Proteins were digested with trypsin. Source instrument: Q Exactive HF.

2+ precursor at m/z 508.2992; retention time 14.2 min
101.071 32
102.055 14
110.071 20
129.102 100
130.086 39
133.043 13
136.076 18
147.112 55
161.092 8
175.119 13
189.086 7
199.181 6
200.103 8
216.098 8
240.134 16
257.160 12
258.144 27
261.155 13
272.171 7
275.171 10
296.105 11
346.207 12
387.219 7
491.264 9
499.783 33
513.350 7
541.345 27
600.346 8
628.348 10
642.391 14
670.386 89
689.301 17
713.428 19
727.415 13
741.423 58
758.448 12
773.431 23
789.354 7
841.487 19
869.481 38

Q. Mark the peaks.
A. 101.071 = immonium Q, 102.055 = immonium E, 129.102 = y1-H2O, 130.086 = y1-NH3, 147.112 = y1, 200.103 = internal-AQ, 257.160 = y2-H2O, 258.144 = y2-NH3, 275.171 = y2, 346.207 = y3, 499.783 = precursor-NH3^2, 513.350 = a5, 541.345 = b5, 642.391 = a6, 670.386 = b6, 713.428 = a7, 741.423 = b7, 841.487 = a8, 869.481 = b8

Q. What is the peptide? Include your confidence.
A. RLTGLEAQK - high

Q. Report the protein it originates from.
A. T-complex protein 1 subunit epsilon (LOC116295640, A0A6P8I3I3, Actinia tenebrosa), residues 33 to 41.

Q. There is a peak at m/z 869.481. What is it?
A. The peak at m/z 869.481 is b8: the first 8 residues (RLTGLEAQ), charge 1+.

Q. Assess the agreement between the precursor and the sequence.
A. Calculation gives m/z 508.2984, hence an error of +1.6 ppm.

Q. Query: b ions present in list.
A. b5, b6, b7 and b8.